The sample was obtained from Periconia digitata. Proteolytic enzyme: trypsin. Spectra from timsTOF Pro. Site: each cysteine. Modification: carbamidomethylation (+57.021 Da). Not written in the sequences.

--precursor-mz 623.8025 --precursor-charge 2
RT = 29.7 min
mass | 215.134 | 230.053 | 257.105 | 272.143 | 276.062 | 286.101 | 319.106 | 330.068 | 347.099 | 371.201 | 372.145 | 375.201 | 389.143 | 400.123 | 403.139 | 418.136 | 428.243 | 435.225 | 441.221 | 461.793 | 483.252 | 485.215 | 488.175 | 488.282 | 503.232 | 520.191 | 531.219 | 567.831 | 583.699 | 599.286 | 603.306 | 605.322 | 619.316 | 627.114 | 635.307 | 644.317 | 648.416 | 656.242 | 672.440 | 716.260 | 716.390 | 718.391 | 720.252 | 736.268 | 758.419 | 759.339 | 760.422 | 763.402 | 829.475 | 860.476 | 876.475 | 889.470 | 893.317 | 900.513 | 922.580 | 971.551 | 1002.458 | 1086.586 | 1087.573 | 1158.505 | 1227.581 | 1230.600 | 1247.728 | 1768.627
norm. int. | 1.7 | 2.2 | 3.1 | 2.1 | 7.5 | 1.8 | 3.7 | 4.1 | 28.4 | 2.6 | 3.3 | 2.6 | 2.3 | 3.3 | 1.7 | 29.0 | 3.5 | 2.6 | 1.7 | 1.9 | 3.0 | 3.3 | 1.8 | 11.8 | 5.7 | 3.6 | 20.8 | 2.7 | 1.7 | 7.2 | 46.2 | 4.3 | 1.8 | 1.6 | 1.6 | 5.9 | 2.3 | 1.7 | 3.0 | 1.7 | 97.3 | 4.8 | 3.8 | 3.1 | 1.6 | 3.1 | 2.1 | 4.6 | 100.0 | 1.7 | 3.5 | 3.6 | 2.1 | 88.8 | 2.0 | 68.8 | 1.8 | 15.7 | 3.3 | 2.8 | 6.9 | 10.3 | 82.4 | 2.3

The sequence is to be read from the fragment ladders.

Neutral mass 1245.590 Da (precursor m/z 623.8025, 2+).

y ions, from the C-terminus, starting at water plus a proton (19.018):
y 375.201: +356.183 = a gap that this step does not resolve
y 488.282: +113.081 = L/I
y 603.306: +115.024 = D
y 716.390: +113.084 = L/I
y 829.475: +113.085 = L/I
y 900.513: +71.038 = A
y 971.551: +71.038 = A
y 1086.586: +115.035 = D
Intact peptide (MH+) less the final y ion: 160.01 = C(+57.02)

From a start of one proton (1.007), the b ions read from the N-terminal end:
b2 276.062: +275.055 = a gap that could be C(+57.02) + D
b3 347.099: +71.037 = A
b4 418.136: +71.037 = A
b5 531.219: +113.083 = L/I
b6 644.317: +113.098 = L/I
b7 759.339: +115.022 = D

The steps fix CDAALLDL[356.183], where a mass stands for residues that they leave open. I and L are not distinguished.

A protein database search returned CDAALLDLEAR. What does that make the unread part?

EAR accounts for the 356.183 gap (calc. 356.181).
Its calculated mass is 1245.602 Da, and the precursor gives 1245.590.

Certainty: high, 99%
Peak annotations:
b2 276.06
a3 319.11
b3 347.10
y3 375.20
b4-H2O 400.12
b4 418.14
y4 488.28
b5 531.22
y5 603.31
b6 644.32
y6 716.39
b7 759.34
y7 829.48
y8 900.51
y9 971.55
y10 1086.59